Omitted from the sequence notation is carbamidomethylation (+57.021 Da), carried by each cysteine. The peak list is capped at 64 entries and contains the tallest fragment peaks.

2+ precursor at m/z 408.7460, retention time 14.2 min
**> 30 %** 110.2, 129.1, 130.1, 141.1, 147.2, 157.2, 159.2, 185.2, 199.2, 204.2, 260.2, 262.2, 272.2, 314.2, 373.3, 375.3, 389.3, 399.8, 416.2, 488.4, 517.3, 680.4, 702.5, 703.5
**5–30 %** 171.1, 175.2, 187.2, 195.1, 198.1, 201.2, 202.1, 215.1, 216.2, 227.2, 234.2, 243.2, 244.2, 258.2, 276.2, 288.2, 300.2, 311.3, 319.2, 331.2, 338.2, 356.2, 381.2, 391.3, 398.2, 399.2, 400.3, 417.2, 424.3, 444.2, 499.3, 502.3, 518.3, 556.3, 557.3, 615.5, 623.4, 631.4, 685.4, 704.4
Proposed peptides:
1) SNEILLK	0.80
Peak annotations: y1 (147.2), y2 (260.2), y3 (373.3), y5 (615.5), b2 (202.1), b3 (331.2), b4 (444.2), b5 (557.3), y1-H2O (129.1), y2-NH3 (243.2), b2-NH3 (185.2), b3-NH3 (314.2), y3-NH3 or y6-H2O++ (356.2), precursor-H2O++ (399.8)

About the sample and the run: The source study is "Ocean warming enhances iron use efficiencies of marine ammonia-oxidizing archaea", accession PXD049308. The sample originates from Nitrosopumilus maritimus SCM1. The sample: strain: SCM1; material: whole cells; medium: trace metal clean medium with 1 mM ammonia. Protein cleavage by trypsin. Note that the instrument was Orbitrap Fusion. The fragment scans are low resolution (about ±0.5 m/z).